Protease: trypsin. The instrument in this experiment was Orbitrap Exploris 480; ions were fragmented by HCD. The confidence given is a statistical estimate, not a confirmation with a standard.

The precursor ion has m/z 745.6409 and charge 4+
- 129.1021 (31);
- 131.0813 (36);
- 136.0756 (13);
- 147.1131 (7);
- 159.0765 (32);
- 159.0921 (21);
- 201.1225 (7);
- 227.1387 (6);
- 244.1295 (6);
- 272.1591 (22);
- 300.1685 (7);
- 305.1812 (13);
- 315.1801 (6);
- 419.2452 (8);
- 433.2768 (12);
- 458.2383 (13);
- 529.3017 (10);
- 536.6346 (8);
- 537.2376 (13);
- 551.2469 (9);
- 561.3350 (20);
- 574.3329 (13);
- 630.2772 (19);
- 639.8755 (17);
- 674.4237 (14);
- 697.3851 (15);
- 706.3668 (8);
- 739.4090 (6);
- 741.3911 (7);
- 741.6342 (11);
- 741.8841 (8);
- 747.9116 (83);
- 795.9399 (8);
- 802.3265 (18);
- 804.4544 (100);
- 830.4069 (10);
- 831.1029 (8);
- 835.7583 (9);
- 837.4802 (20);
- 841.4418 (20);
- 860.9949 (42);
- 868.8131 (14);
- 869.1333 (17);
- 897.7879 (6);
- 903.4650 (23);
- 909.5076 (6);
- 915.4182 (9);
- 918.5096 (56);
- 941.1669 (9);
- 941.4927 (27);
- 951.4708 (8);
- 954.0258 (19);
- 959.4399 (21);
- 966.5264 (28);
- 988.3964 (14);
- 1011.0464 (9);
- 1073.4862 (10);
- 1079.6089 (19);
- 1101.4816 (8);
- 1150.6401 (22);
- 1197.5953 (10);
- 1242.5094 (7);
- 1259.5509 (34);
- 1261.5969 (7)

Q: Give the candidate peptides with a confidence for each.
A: SALWKDEENADIITDKAIEYIQKSAK (prob. 0.99)

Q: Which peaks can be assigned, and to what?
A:
- 129.10: y1-H2O
- 131.08: a2
- 136.08: imm. Y
- 147.11: y1
- 159.08: b2
- 159.09: imm. W
- 201.12: y2-NH3
- 244.13: int KD
- 272.16: b3
- 300.17: int LW
- 305.18: y3
- 315.18: int WK
- 419.25: y7++
- 433.28: y4
- 458.24: b4
- 536.63: y14+++
- 561.34: y5
- 574.33: y15+++
- 630.28: b11++
- 639.88: y11++
- 674.42: y6
- 697.39: y12++
- 739.41: y13-NH3++
- 741.39: precursor-NH3++++
- 747.91: y13++
- 795.94: y14-NH3++
- 804.45: y14++
- 830.41: b7
- 837.48: y7
- 841.44: y22+++
- 860.99: y15++
- 903.47: y23+++
- 909.51: y16-H2O++
- 918.51: y16++
- 941.17: y24+++
- 954.03: y17++
- 959.44: b8
- 966.53: y8
- 1011.05: y18++
- 1073.49: b9
- 1079.61: y9
- 1150.64: y10
- 1197.60: y21++
- 1242.51: b11-NH3
- 1259.55: b11

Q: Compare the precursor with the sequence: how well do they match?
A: theoretical_mz=745.6382; error=+3.6 ppm.

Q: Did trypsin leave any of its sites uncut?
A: Yes: after K5, K16 and K23 (3 in all).

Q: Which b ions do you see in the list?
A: b2, b3, b4, b7, b8, b9 and b11.

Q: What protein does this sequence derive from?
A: Sulfatase (Amuc_0121, B2ULS2), residues 238 to 263.